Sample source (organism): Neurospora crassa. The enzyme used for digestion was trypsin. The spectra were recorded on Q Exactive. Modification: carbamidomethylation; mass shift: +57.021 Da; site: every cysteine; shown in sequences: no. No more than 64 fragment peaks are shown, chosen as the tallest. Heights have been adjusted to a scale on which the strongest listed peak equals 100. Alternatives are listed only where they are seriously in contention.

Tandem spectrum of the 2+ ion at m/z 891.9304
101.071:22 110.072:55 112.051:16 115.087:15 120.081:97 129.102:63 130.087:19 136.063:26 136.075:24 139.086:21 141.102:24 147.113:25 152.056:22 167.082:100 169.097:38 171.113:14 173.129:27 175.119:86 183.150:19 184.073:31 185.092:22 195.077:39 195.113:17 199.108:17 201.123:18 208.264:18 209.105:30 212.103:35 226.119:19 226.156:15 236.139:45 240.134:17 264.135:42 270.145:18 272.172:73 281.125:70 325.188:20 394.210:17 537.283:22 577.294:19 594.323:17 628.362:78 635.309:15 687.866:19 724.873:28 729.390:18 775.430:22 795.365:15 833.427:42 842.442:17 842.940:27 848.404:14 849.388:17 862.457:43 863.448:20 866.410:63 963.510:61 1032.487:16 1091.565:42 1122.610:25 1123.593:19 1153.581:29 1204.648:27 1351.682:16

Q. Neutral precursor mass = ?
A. Computed: 1781.846 Da. Method: (m/z − 1.00728) × 2.

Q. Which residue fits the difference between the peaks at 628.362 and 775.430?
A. The peaks are 147.068 apart, matching phenylalanine (F) with residue mass 147.068.

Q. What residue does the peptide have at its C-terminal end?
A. Arginine (R).

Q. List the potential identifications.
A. SIS[Phospho]PNLQTSFPMKPR
Reliability: 0.95
Next best: none found

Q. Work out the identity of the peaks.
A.
y1+	175.119
y2+	272.172
y5+	628.362
y6+	775.430
y7+	862.457
y8+	963.510
y9+	1091.565
y10+	1204.648
b2+	201.123
y9-H2O++	537.283
b3-H3PO4+	270.145
b6-H3PO4+	594.323
a2+	173.129
precursor-H3PO4++	842.940
internal PNL	325.188
immonium Q	101.071
immonium F	120.081